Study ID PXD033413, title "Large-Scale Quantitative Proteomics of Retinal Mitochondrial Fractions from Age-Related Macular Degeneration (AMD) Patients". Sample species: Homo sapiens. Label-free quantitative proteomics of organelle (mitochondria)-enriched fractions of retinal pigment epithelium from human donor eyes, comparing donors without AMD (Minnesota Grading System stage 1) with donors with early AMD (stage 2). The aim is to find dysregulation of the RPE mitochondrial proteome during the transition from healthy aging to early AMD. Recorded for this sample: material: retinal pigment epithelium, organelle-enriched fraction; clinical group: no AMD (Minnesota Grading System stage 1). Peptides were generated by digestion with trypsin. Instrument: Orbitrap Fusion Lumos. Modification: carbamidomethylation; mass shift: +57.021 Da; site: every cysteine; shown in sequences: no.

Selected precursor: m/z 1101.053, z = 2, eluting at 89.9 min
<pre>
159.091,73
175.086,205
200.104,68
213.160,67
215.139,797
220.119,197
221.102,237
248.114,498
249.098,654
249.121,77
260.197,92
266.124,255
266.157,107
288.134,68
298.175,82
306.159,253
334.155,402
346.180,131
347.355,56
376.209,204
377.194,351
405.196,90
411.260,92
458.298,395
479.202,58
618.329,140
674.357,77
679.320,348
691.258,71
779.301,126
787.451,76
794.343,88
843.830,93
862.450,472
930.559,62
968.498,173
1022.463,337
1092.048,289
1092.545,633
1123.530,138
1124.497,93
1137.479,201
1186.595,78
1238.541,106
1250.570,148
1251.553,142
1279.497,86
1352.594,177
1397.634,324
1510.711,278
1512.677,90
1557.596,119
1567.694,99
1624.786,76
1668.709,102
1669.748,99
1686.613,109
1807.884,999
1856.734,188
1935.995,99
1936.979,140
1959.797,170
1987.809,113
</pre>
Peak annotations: 1807.884 -> y16, 249.098 -> b2-NH3, 1092.545 -> prec-NH3^2, 248.114 -> b2-H2O, 377.194 -> b3-NH3, 679.320 -> y6, 1022.463 -> y9, 1397.634 -> y12, 1092.048 -> prec-H2O^2, 1510.711 -> y13, 266.124 -> b2, 376.209 -> b3-H2O, 1137.479 -> y10, 968.498 -> y17^2, 1250.570 -> y11, 1935.995 -> y17, 411.260 -> internal PSII, 794.343 -> y7, 298.175 -> internal PSI, 674.357 -> b6-NH3, 787.451 -> b7-NH3, 479.202 -> y4
Match: QHKPSIIFIDEVDSLCGSR
Reliability: secure
Modifications: only the fixed ones
Explained intensity: 49%
Backbone bonds with an ion: 10 of 18
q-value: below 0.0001
Protein: Vacuolar protein sorting-associated protein 4A (VPS4A, Q9UN37)
Organism: Homo sapiens
Observed mass: 2200.091 Da
Order not shown by the fragments: Q1-H2, P4-I6, E11-V12, S14-L15, C16-R19